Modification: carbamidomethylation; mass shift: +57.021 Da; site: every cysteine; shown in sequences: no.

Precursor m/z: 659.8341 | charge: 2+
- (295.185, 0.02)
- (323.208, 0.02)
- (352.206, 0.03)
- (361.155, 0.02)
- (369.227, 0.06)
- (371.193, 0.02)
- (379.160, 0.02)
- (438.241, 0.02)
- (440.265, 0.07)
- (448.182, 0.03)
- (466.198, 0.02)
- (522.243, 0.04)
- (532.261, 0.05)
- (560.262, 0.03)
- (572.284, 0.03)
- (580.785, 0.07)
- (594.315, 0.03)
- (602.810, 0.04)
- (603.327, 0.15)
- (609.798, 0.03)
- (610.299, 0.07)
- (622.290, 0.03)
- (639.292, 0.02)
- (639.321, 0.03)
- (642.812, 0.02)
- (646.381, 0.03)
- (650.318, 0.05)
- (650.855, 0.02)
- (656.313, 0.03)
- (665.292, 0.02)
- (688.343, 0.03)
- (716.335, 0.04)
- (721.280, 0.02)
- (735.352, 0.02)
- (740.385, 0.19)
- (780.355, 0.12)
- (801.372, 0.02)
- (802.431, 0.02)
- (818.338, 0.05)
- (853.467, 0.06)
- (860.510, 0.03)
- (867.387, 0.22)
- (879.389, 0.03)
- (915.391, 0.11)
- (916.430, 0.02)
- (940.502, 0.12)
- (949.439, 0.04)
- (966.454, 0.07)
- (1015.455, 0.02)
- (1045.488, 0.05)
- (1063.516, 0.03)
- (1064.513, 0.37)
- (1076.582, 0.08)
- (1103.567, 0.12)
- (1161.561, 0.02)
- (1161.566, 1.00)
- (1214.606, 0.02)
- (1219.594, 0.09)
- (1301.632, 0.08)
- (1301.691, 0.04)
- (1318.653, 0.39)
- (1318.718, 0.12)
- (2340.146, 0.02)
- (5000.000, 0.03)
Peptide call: NTYSIHYAPPR, 99%
Modified residues: none
Calculated monoisotopic mass: 1317.6466 Da
Precursor mass error: +5.4 ppm
Observed mass: 1317.654 Da
What each peak is:
- (295.185, 0.02) unassigned
- (323.208, 0.02) unassigned
- (352.206, 0.03) unassigned
- (361.155, 0.02) b3-18
- (369.227, 0.06) y3
- (371.193, 0.02) unassigned
- (379.160, 0.02) b3
- (438.241, 0.02) unassigned
- (440.265, 0.07) y4
- (448.182, 0.03) b4-18
- (466.198, 0.02) b4
- (522.243, 0.04) unassigned
- (532.261, 0.05) unassigned
- (560.262, 0.03) unassigned
- (572.284, 0.03) unassigned
- (580.785, 0.07) unassigned
- (594.315, 0.03) unassigned
- (602.810, 0.04) y10^2
- (603.327, 0.15) y5
- (609.798, 0.03) unassigned
- (610.299, 0.07) unassigned
- (622.290, 0.03) unassigned
- (639.292, 0.02) unassigned
- (639.321, 0.03) unassigned
- (642.812, 0.02) unassigned
- (646.381, 0.03) unassigned
- (650.318, 0.05) unassigned
- (650.855, 0.02) unassigned
- (656.313, 0.03) unassigned
- (665.292, 0.02) unassigned
- (688.343, 0.03) a6
- (716.335, 0.04) b6
- (721.280, 0.02) unassigned
- (735.352, 0.02) unassigned
- (740.385, 0.19) y6
- (780.355, 0.12) unassigned
- (801.372, 0.02) unassigned
- (802.431, 0.02) unassigned
- (818.338, 0.05) unassigned
- (853.467, 0.06) y7
- (860.510, 0.03) unassigned
- (867.387, 0.22) unassigned
- (879.389, 0.03) b7
- (915.391, 0.11) unassigned
- (916.430, 0.02) unassigned
- (940.502, 0.12) y8
- (949.439, 0.04) unassigned
- (966.454, 0.07) unassigned
- (1015.455, 0.02) unassigned
- (1045.488, 0.05) unassigned
- (1063.516, 0.03) unassigned
- (1064.513, 0.37) unassigned
- (1076.582, 0.08) unassigned
- (1103.567, 0.12) y9
- (1161.561, 0.02) unassigned
- (1161.566, 1.00) unassigned
- (1214.606, 0.02) unassigned
- (1219.594, 0.09) unassigned
- (1301.632, 0.08) unassigned
- (1301.691, 0.04) unassigned
- (1318.653, 0.39) prec
- (1318.718, 0.12) unassigned
- (2340.146, 0.02) unassigned
- (5000.000, 0.03) unassigned

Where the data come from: Sample origin: Adineta vaga. Sample details: material: whole animal soluble protein extract. The proteins underwent trypsin digestion. Instrument used: timsTOF Pro.